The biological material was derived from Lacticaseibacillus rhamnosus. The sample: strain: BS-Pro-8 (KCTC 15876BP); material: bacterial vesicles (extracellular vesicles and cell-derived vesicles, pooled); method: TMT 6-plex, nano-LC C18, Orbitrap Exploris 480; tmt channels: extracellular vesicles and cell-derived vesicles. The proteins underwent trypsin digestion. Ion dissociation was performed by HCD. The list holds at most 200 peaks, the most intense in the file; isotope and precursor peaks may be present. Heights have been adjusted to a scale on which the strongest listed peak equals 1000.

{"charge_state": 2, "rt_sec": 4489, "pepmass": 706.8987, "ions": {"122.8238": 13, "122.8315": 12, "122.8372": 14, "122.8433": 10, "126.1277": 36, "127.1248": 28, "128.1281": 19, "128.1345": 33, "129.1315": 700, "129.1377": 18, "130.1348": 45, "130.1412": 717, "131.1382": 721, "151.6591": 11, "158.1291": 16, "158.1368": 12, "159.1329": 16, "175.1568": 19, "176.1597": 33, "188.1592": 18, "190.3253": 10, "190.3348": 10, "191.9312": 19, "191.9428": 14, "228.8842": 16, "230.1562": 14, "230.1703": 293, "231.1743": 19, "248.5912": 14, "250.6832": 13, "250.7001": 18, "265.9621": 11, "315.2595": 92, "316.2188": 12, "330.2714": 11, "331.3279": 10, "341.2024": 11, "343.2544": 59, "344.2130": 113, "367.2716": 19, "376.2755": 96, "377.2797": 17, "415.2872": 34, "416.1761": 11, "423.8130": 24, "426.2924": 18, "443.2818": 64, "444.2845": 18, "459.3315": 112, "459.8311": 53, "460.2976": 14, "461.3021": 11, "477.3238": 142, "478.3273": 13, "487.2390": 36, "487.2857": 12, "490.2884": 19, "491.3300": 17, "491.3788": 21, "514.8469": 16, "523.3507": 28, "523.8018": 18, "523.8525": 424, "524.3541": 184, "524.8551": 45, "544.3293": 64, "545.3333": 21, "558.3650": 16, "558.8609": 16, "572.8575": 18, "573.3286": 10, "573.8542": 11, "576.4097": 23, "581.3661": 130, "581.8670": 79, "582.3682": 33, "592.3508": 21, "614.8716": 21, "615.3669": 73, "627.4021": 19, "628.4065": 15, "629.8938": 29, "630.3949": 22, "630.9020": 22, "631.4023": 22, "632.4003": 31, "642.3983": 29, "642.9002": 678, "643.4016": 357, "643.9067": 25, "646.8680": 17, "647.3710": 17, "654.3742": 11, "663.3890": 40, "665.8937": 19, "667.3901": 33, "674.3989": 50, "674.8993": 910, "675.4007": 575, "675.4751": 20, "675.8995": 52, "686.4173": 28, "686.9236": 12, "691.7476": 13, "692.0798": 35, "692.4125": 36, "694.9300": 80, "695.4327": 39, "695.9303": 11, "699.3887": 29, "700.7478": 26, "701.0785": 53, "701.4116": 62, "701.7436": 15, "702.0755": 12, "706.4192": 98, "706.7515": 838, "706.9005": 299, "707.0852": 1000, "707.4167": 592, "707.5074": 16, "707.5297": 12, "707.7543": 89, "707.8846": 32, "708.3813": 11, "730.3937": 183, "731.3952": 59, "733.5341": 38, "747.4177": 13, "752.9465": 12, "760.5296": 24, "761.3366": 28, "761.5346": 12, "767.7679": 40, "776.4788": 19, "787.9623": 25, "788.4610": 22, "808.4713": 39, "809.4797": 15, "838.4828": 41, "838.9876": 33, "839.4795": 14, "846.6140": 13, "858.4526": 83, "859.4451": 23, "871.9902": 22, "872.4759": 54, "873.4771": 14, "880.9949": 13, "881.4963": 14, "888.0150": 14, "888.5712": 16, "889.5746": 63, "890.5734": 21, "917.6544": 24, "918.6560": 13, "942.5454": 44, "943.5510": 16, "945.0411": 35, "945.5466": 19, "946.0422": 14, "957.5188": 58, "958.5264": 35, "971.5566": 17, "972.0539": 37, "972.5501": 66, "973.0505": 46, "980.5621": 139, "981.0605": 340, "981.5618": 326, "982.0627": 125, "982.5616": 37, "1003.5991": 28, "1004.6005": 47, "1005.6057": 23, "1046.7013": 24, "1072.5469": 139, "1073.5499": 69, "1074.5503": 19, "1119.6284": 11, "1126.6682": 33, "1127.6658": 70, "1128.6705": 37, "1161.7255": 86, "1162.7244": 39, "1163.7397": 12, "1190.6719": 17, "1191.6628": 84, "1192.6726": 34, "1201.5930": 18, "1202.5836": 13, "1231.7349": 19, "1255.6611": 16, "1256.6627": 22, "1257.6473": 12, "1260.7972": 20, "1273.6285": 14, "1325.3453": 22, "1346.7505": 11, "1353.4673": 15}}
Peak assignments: 376.2755 y1 +K[+229.1629], 477.3238 y2 +T, 592.3508 y3 +D, 663.3890 y4 +A, 776.4788 y5 +I, 343.2544 b1 +[+229.1629]-I, 490.2884 b2 +M[+15.9949], 460.2976 y2-NH3, 426.2924 b2-CH4SO, 573.3286 b3-CH4SO, 872.4759 b6-CH4SO, 315.2595 a1, 674.8993 parent-CH4SO++, 706.9005 parent++, 230.1703 tag ion, 126.1277 tag reporter, 127.1248 tag reporter, 128.1281 tag reporter, 128.1345 tag reporter, 129.1315 tag reporter, 129.1377 tag reporter, 130.1348 tag reporter, 130.1412 tag reporter, 131.1382 tag reporter, 231.1743 tag ion M+1, 377.2797 y1 M+1, 478.3273 y2 M+1, 675.4007 parent-CH4SO++ M+1, 675.8995 parent-CH4SO++ M+2, 873.4771 b6-CH4SO M+1
Assignment: [+229.1629]-IM[+15.9949]M[+15.9949]IADTK[+229.1629] - 0.90
Modifications: a TMT 6/10/11-plex tag on the N-terminus, oxidation on M2, oxidation on M3 and a TMT 6/10/11-plex tag on K8
Monoisotopic mass: 1411.7821 Da
Cleavages seen: 7 of 7
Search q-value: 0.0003
Precursor neutral mass: 1411.783 Da
Probable second peptide in the scan: [+229.1629]-NVTADQVNEAIK[+229.1629]K[+229.1629]/3 at m/z 706.42, with 443.2818 b2, 544.3293 b3, 615.3669 b4, 730.3937 b5, 733.5341 y2, 846.6140 y3, 858.4526 b6, 917.6544 y4, 957.5188 b7, 1046.7013 y5